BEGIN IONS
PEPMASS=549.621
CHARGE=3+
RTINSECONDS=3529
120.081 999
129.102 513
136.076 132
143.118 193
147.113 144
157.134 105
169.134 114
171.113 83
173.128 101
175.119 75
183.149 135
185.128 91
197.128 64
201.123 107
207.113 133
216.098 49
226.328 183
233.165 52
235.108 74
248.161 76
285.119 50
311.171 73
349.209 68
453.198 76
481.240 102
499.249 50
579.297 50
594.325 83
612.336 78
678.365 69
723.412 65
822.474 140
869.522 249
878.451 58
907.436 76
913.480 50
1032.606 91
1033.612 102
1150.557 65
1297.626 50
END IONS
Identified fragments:
* 129.102 = y1-H2O
* 143.118 = a2
* 147.113 = y1
* 171.113 = b2
* 248.161 = y2
* 349.209 = y3
* 579.297 = y5
* 678.365 = y6
* 878.451 = y8
Sequence: GLSSVPEVAEVETTTK (90%)
Modifications: none
Calculated mass: 1645.8410 Da
Share of listed intensity explained: 25%
Protein's organism: Rattus norvegicus
Measured neutral mass: 1645.841 Da
Order not fixed by the main ion series: G1-L2, S3-V8, A9-E10, E12-T13

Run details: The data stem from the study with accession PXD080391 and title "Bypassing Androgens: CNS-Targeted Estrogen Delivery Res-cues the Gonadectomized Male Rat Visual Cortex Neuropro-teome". The sample material stems from Rattus norvegicus. The study asks how androgen deprivation by orchiectomy changes the visual cortex proteome of male Brown Norway rats. It also tests whether brain-targeted estradiol delivery from DHED prodrug eye drops reverses these changes. The discovery comparison is intact (naive) versus orchiectomized rats, n=5 each; a second set compares orchiectomized rats given DHED or vehicle eye drops for 21 days. Recorded for this sample: strain: Brown Norway; material: visual cortex. Protein digestion was performed with trypsin. The peptides were measured on Orbitrap Exploris 480.